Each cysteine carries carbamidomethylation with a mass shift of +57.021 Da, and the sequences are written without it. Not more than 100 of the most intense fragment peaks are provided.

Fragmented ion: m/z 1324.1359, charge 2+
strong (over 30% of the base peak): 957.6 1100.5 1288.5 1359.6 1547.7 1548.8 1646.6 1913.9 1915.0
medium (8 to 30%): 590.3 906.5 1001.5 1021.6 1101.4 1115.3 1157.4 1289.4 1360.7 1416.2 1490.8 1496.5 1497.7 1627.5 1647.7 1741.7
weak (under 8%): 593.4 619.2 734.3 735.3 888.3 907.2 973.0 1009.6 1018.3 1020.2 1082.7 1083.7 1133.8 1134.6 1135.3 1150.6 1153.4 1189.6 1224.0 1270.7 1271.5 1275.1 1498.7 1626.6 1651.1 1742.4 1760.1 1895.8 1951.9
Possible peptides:
1. AAEAFEDPGLVGMPQIDGSTALSNTR	fairly confident, 90%
Mods: none
Theoretical neutral mass: 2646.2595 Da
Precursor mass error: -0.9 ppm
Share of listed intensity explained: 87%
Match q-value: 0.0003
Precursor neutral mass: 2646.257 Da
Fragment assignments: 590.3 (y5) | 906.5 (y9) | 1021.6 (y10) | 1134.6 (y11) | 1359.6 (y13) | 1490.8 (y14) | 1547.7 (y15) | 1646.6 (y16) | 1913.9 (y19) | 957.6 (y19^2+) | 619.2 (b6) | 734.3 (b7) | 888.3 (b9) | 1001.5 (b10) | 1100.5 (b11) | 1157.4 (b12) | 1288.5 (b13) | 1626.6 (b16) | 1741.7 (b17) | 1895.8 (y19-H2O) | 1270.7 (b13-H2O) | 1271.5 (b13-NH3) | 1496.5 (b15-NH3) | 1101.4 (b11 isotope) | 1289.4 (b13 isotope) | 1360.7 (y13 isotope) | 1497.7 (b15-NH3 isotope) | 1548.8 (y15 isotope) | 1647.7 (y16 isotope) | 1915.0 (y19 isotope)

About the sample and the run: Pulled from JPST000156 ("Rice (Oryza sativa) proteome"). The sample comes from Oryza sativa. The sample: material: undifferentiated cultured cells; extract: tryptic digest. Protease for the digest: trypsin. The measurements were made on LTQ Orbitrap. Fragment m/z values are accurate only to about 0.5.